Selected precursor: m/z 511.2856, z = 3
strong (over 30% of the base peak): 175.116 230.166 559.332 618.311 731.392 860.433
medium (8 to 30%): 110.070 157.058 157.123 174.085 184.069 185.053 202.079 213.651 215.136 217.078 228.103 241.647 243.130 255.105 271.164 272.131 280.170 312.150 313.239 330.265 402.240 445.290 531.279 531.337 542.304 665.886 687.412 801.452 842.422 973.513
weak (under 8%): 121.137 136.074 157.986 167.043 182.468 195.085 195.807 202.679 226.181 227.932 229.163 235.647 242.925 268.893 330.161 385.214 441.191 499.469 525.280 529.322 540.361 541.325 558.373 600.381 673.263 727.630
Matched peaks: 175.116 = y1 +R; 402.240 = y3 +LN; 531.279 = y4 +E; 618.311 = y5 +S; 731.392 = y6 +I; 860.433 = y7 +E; 973.513 = y8 +I; 665.886 = y9(2+) +K[+229.1629]; 202.079 = b2 +NS; 559.332 = b3 +K[+229.1629]; 280.170 = b3(2+); 801.452 = b5 +IE; 272.131 = y2-NH3; 385.214 = y3-NH3; 842.422 = y7-H2O; 184.069 = b2-H2O; 185.053 = b2-NH3; 541.325 = b3-H2O; 542.304 = b3-NH3; 271.164 = b3-H2O(2+); 174.085 = a2; 531.337 = a3; 215.136 = int IE-CO; 217.078 = int SE; 243.130 = int IE; 312.150 = int EIS-H2O; 330.161 = int EIS; 445.290 = int SK[+229.1629]; 540.361 = int SK[+229.1629]I-H2O; 558.373 = int SK[+229.1629]I; 600.381 = int K[+229.1629]IE; 687.412 = int SK[+229.1629]IE; 230.166 = tag ion
Proposed peptide: NSK[+229.1629]IEISELNR - 99%
Theoretical neutral mass: 1530.8569 Da
Error: -14.3 ppm
Matched intensity: 76%
Cleavages seen: 8 of 10
Source protein: Keratin, type II cytoskeletal 1 (KRT1, P04264)
Species: Homo sapiens
Neutral mass: 1530.835 Da
Order not fixed by the main ion series: N1-S2, L9-N10

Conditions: The analysed material came from Mus musculus. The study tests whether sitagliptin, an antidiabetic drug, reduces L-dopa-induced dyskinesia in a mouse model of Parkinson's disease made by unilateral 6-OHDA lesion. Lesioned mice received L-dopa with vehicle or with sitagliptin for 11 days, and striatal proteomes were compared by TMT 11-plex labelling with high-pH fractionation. The sample: run type: fraction series; material: striatum; mixed conditions: vehicle + L-dopa and sitagliptin + L-dopa; fraction: fraction 09. The digestion used trypsin. The instrument was Orbitrap Exploris 240, and the fragmentation method was HCD.